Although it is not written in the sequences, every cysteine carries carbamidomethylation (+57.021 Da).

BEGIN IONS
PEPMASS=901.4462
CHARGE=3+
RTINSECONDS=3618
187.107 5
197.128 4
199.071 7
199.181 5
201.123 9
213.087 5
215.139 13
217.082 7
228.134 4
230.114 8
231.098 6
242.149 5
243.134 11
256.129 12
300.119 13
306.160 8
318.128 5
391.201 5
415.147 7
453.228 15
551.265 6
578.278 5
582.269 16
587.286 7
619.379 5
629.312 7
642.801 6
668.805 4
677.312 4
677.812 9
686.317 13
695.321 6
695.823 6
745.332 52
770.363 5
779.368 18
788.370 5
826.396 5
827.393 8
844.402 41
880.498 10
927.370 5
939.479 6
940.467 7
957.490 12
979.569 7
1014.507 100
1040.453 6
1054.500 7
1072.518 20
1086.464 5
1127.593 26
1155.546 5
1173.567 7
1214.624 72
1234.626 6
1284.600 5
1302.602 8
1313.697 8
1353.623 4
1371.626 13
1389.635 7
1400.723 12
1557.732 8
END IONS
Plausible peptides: {"ELKEETNLDTESVSLIGVYEFMR": "99%"}
Modified residues: none
Precursor error: +0.4 ppm
Matched intensity: 82%
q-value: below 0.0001
Protein's organism: Cupriavidus necator
Measured neutral mass: 2701.317 Da
Order not shown by the fragments: E1-L2, K3-E5, T6-N7, I16-V18, M22-R23
Annotation: internal SV at 187.107, internal DT-H2O at 199.071, internal SL at 201.123, internal ET-H2O at 213.087, a2 at 215.139, internal DT at 217.082, internal NL at 228.134, internal ET at 231.098, b2 at 243.134, internal TES-H2O at 300.119, y2 at 306.160, internal TES at 318.128, y3 at 453.228, b10-H2O^2 at 578.278, y4 at 582.269, b10^2 at 587.286, b5 at 629.312, b11-H2O^2 at 642.801, b12-H2O^2 at 686.317, b12^2 at 695.321, b12^2+i at 695.823, y5 at 745.332, b14-H2O^2 at 779.368, b14^2 at 788.370, b7-H2O at 826.396, b7 at 844.402, b8-H2O at 939.479, b8-NH3 at 940.467, b8 at 957.490, y8 at 1014.507, b9-H2O at 1054.500, b9 at 1072.518, y9 at 1127.593, b10-H2O at 1155.546, b10 at 1173.567, y10 at 1214.624, b11-H2O at 1284.600, b11 at 1302.602, y11 at 1313.697, b12-H2O at 1371.626, b12 at 1389.635, y12 at 1400.723, b14-H2O at 1557.732

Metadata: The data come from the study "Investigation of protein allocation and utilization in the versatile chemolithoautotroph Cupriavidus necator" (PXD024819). The sample was prepared from Cupriavidus necator H16. Recorded for this sample: strain: H16 (DSM 428); genome: GCA_000009285.2; material: whole cells; setting: chemostat steady state; medium: minimal medium, ammonium limitation (fructose carbon source); dilution rate: 0.20 per hour. The protease used was trypsin. Data were collected with HCD fragmentation on Q Exactive HF.